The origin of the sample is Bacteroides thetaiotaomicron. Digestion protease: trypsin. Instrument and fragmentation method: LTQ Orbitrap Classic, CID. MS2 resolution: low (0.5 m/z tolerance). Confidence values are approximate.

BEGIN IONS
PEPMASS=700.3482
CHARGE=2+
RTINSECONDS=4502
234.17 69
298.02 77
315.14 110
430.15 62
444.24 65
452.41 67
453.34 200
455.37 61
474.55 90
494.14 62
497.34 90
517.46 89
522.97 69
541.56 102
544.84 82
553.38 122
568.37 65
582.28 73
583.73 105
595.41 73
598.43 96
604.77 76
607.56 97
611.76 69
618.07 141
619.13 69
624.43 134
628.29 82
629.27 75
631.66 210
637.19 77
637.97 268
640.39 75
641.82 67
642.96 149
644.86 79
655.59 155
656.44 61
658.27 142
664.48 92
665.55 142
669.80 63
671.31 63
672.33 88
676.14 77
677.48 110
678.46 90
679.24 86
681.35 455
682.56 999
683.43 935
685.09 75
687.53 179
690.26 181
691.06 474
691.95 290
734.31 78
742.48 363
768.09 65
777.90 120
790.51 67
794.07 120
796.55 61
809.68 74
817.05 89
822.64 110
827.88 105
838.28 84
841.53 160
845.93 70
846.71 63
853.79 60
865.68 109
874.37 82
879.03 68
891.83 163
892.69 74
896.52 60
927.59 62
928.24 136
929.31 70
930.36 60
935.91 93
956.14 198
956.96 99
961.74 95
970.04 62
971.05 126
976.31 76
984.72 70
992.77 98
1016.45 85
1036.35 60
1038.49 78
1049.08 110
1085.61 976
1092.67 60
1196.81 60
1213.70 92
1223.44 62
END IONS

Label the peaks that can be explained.
234.17 -> y2 | 315.14 -> b2 | 430.15 -> b3 | 595.41 -> y5 | 607.56 -> y10^2 | 640.39 -> b5-18 | 658.27 -> b5 | 691.06 -> prec-18^2 | 742.48 -> y6 | 841.53 -> y7 | 1085.61 -> y9 | 1213.70 -> y10

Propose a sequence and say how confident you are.
WQDEVFTFLSK
Assignment confidence: 0.99